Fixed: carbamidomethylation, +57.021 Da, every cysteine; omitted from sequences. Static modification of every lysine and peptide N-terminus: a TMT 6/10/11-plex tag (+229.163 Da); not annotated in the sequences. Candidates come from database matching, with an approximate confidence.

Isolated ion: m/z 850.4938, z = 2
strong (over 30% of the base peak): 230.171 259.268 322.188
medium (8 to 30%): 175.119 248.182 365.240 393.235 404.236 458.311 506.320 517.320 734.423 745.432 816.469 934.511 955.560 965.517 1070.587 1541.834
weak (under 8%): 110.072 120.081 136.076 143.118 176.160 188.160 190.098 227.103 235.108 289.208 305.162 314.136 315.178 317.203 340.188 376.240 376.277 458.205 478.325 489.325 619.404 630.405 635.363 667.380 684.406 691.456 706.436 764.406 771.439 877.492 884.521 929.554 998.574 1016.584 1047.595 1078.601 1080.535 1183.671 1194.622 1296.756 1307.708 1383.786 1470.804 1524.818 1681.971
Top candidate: SSLLN[+0.9840]AISPELGLR
Conf.: 99%
Chemical formula: C72[13C]4H131N18[15N]O24; Theoretical neutral mass: 1698.9719 Da; Precursor error: +0.7 ppm; Share of listed intensity explained: 39%; Organism: Bacillus subtilis; Residues whose order the peaks leave open: P9-E10, L11-L13
Labelled peaks: y1+ = 175.119, whole tag = 230.171, a1+ = 289.208, SPE internal = 314.136, b1+ = 317.203, PEL internal = 340.188, a2+ = 376.240, b2+ = 404.236, y4+ = 458.311, a3+ = 489.325, b3+ = 517.320, b4+ = 630.405, y6-NH3+ = 667.380, y6+ = 684.406, b5+ = 745.432, y7+ = 771.439, b6+ = 816.469, y8+ = 884.521, b7+ = 929.554, y9+ = 955.560, b8-H2O+ = 998.574, b8+ = 1016.584, y10+ = 1070.587, y11+ = 1183.671, y12+ = 1296.756, y13+ = 1383.786

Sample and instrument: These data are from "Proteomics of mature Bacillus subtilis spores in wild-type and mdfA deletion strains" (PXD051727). Organism(s): Bacillus subtilis PY79. Sample details: strain: PY79; material: mature spores; extract: high pH reversed-phase peptide fraction; fraction: 5. Digestion protease: trypsin. Measured on Orbitrap Fusion.